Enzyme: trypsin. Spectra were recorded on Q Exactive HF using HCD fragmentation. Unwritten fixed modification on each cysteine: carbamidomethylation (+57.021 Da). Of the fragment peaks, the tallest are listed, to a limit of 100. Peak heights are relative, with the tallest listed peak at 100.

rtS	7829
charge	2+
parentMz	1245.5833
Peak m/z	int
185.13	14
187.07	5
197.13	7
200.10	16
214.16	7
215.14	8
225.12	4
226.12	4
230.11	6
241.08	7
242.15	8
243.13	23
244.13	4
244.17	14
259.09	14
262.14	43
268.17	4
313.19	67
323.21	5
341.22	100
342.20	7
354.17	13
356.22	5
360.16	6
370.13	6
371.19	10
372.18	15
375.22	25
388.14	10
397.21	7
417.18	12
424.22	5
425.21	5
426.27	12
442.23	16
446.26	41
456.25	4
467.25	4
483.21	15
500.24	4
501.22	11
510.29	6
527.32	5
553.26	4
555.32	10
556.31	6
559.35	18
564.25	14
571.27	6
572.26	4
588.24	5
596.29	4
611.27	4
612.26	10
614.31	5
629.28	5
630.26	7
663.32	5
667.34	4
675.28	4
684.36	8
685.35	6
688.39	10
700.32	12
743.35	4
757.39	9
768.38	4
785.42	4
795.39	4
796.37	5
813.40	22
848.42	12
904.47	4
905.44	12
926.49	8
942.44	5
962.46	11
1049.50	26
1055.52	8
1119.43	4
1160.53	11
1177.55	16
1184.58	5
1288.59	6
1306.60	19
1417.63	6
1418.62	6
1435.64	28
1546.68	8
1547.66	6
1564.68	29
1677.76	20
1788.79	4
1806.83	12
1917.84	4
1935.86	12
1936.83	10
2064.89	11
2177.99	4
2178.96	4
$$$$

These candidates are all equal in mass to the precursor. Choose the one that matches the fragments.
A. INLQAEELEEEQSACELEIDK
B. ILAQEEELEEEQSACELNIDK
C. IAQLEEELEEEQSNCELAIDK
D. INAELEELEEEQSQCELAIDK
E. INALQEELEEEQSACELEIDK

C, i.e. IAQLEEELEEEQSNCELAIDK.

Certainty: 99%
Peak assignments: 262.14 -> y2, 375.22 -> y3, 446.26 -> y4, 559.35 -> y5, 688.39 -> y6, 848.42 -> y7, 962.46 -> y8, 1049.50 -> y9, 1177.55 -> y10, 1306.60 -> y11, 1435.64 -> y12, 1564.68 -> y13, 1677.76 -> y14, 1806.83 -> y15, 1935.86 -> y16, 2064.89 -> y17, 2177.99 -> y18, 185.13 -> b2, 313.19 -> b3, 426.27 -> b4, 555.32 -> b5, 684.36 -> b6, 813.40 -> b7, 926.49 -> b8, 1055.52 -> b9, 1184.58 -> b10, 244.13 -> y2-H2O, 1160.53 -> y10-NH3, 1288.59 -> y11-H2O, 1417.63 -> y12-H2O, 1418.62 -> y12-NH3, 1546.68 -> y13-H2O, 1547.66 -> y13-NH3, 1788.79 -> y15-H2O, 1917.84 -> y16-H2O, 667.34 -> b6-NH3, 795.39 -> b7-H2O, 796.37 -> b7-NH3, 527.32 -> a5, 200.10 -> internal AQ, 214.16 -> internal QL-CO, 215.14 -> internal LE-CO, 225.12 -> internal LE-H2O, 241.08 -> internal EE-H2O, 242.15 -> internal QL, 243.13 -> internal LE, 259.09 -> internal EE, 354.17 -> internal LEE-H2O, 370.13 -> internal EEE-H2O, 371.19 -> internal QLE, 372.18 -> internal LEE, 388.14 -> internal EEE, 442.23 -> internal AQLE, 500.24 -> internal QLEE, 501.22 -> internal LEEE